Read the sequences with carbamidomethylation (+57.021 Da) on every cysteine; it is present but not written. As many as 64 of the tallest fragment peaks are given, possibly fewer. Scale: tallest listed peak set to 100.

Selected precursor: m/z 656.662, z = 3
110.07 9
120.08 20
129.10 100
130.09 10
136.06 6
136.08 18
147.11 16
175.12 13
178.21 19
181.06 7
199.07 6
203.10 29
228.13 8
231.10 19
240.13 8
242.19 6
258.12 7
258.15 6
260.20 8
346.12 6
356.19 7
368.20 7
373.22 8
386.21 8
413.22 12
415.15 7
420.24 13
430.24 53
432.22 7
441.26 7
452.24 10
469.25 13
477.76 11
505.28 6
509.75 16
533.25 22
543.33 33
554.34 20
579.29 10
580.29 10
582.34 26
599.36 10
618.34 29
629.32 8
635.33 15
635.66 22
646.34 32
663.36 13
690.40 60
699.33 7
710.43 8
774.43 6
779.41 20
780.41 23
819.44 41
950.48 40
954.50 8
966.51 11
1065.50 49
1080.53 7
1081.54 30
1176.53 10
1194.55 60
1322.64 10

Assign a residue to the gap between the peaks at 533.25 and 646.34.
The separation is 113.09, consistent with leucine or isoleucine (L/I) at residue mass 113.08.

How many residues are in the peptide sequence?
17 residues.

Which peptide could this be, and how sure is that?
RAASM(+15.99)LKEDMEFLGPTR (confidence 0.99)

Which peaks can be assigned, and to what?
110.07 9 ?
120.08 20 immonium F
129.10 100 ?
130.09 10 ?
136.06 6 ?
136.08 18 ?
147.11 16 ?
175.12 13 y1+
178.21 19 ?
181.06 7 ?
199.07 6 ?
203.10 29 ?
228.13 8 ?
231.10 19 ?
240.13 8 internal-KE-H2O
242.19 6 internal-LK
258.12 7 b5-H2O++
258.15 6 internal-KE
260.20 8 ?
346.12 6 ?
356.19 7 y3-NH3+
368.20 7 b4-H2O+
373.22 8 y3+
386.21 8 b4+
413.22 12 y4-NH3+
415.15 7 ?
420.24 13 ?
430.24 53 y4+
432.22 7 ?
441.26 7 ?
452.24 10 b8++
469.25 13 b5-CH4SO+
477.76 11 ?
505.28 6 ?
509.75 16 b9++
533.25 22 b5+
543.33 33 y5+
554.34 20 ?
579.29 10 ?
580.29 10 ?
582.34 26 b6-CH4SO+
599.36 10 ?
618.34 29 a6+
629.32 8 ?
635.33 15 precursor-CH4SO+++
635.66 22 precursor-CH4SO+++ isotope
646.34 32 b6+
663.36 13 ?
690.40 60 y6+
699.33 7 ?
710.43 8 b7-CH4SO+
774.43 6 b7+
779.41 20 ?
780.41 23 ?
819.44 41 y7+
950.48 40 y8+
954.50 8 b9-CH4SO+
966.51 11 ?
1065.50 49 y9+
1080.53 7 ?
1081.54 30 ?
1176.53 10 y10-H2O+
1194.55 60 y10+
1322.64 10 y11+